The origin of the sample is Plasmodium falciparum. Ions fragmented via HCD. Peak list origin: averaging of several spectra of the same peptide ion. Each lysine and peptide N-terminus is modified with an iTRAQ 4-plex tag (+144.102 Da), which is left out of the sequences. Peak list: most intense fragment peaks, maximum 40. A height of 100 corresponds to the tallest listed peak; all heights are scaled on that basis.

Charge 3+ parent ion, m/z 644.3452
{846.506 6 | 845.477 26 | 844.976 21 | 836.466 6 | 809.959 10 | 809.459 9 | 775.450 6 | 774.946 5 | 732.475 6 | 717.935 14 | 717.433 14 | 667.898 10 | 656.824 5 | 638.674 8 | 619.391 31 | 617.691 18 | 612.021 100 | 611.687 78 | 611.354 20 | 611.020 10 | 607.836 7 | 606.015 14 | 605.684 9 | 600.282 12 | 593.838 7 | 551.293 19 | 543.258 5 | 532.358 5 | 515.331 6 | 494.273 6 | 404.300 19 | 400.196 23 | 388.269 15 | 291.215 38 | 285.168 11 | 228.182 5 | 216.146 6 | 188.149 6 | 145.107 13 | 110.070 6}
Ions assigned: 291.215 [y1 +K]; 404.300 [y2 +L]; 532.358 [y3 +Q]; 619.391 [y4 +S]; 732.475 [y5 +I]; 667.898 [y9^2]; 717.433 [y10^2 +V]; 774.946 [y11^2 +D]; 216.146 [b1 +A]; 543.258 [b7^2]; 600.282 [b8^2 +N]; 656.824 [b9^2 +I]; 515.331 [y3-NH3]; 809.459 [y12-H3PO4^2]; 285.168 [b2-H3PO4]; 400.196 [b3-H3PO4]; 494.273 [b7-H3PO4^2]; 551.293 [b8-H3PO4^2]; 607.836 [b9-H3PO4^2]; 611.687 [p-H3PO4^3]; 638.674 [p-NH3^3]; 145.107 [cleaved tag]; 612.021 [p-H3PO4^3+i]; 717.935 [y10^2+i]; 775.450 [y11^2+i]; 809.959 [y12-H3PO4^2+i]
Best hit: AS[Phospho]DVSKENISQLK
Estimated confidence: secure
Formula: C71[13C]9H140N20[15N]3O29P